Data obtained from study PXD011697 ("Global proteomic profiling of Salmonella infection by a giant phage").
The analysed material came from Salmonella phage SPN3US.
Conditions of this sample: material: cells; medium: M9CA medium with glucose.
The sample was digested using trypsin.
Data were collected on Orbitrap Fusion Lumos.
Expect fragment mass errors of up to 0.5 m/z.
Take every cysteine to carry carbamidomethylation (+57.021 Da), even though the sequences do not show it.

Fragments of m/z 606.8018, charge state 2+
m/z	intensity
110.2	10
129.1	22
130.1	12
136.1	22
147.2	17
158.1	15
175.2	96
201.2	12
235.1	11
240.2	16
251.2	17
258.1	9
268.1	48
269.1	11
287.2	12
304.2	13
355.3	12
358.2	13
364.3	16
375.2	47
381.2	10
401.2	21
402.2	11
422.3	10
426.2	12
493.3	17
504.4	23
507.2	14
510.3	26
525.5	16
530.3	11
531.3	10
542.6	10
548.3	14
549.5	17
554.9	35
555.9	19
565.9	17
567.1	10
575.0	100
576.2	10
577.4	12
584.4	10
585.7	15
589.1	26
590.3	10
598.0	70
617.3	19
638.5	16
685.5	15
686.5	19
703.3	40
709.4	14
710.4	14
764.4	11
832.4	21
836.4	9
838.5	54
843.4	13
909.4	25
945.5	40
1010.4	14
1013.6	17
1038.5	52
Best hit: (-17.03)-QRLEQAEAER
Match confidence: 99%
Mods: cyclisation to pyroglutamate on the N-terminus
Formula: C49H81N17O19
Theoretical neutral mass: 1211.5895 Da
Precursor error: -0.3 ppm
Intensity explained: 50%
Cleavages seen: 8 of 9
Residues whose order the peaks leave open: Q1-R2
Marked peaks:
110.2	10	?
129.1	22	?
130.1	12	?
136.1	22	?
147.2	17	?
158.1	15	?
175.2	96	y1
201.2	12	?
235.1	11	?
240.2	16	a2
251.2	17	b2-17
258.1	9	?
268.1	48	b2
269.1	11	?
287.2	12	y2-17
304.2	13	y2
355.3	12	?
358.2	13	y3-17
364.3	16	b3-17
375.2	47	y3
381.2	10	b3
401.2	21	?
402.2	11	?
422.3	10	?
426.2	12	?
493.3	17	b4-17
504.4	23	y4
507.2	14	?
510.3	26	b4
525.5	16	?
530.3	11	?
531.3	10	?
542.6	10	?
548.3	14	?
549.5	17	?
554.9	35	?
555.9	19	?
565.9	17	?
567.1	10	?
575.0	100	?
576.2	10	?
577.4	12	?
584.4	10	?
585.7	15	?
589.1	26	?
590.3	10	?
598.0	70	precursor-18^2+
617.3	19	?
638.5	16	b5
685.5	15	?
686.5	19	?
703.3	40	y6
709.4	14	b6
710.4	14	?
764.4	11	?
832.4	21	y7
836.4	9	?
838.5	54	b7
843.4	13	?
909.4	25	b8
945.5	40	y8
1010.4	14	?
1013.6	17	?
1038.5	52	b9